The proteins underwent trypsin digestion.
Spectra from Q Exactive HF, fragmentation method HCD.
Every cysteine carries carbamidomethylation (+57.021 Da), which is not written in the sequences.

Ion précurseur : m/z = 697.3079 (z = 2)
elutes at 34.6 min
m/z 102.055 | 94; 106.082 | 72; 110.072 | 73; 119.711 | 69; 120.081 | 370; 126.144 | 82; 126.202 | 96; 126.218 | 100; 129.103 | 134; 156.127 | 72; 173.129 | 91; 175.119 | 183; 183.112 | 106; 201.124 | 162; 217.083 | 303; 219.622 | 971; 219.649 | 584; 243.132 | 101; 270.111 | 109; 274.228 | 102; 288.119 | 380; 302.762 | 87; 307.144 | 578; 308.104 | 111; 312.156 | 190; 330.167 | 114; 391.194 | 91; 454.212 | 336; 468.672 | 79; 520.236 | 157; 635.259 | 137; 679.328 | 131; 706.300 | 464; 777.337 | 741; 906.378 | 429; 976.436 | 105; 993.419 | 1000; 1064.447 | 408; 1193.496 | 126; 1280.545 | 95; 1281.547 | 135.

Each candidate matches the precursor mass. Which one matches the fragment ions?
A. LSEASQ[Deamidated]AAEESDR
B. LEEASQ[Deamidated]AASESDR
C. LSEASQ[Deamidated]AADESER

(C)
The counts of b and y ions that match are 11 for A, 3 for B and 13 for C.

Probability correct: 0.99
Interpreted peaks: 993.419 y9, 777.337 y7, 706.300 y6, 906.378 y8, 1064.447 y10, 288.119 int SEA, 217.083 int SE, 312.156 b3-H2O, 175.119 y1, 201.124 b2, 520.236 y4, 635.259 y5, 1281.547 y12 isotope, 1193.496 y11, 330.167 b3, 183.112 b2-H2O, 1280.545 y12, 102.055 E immonium, 391.194 y3, 173.129 a2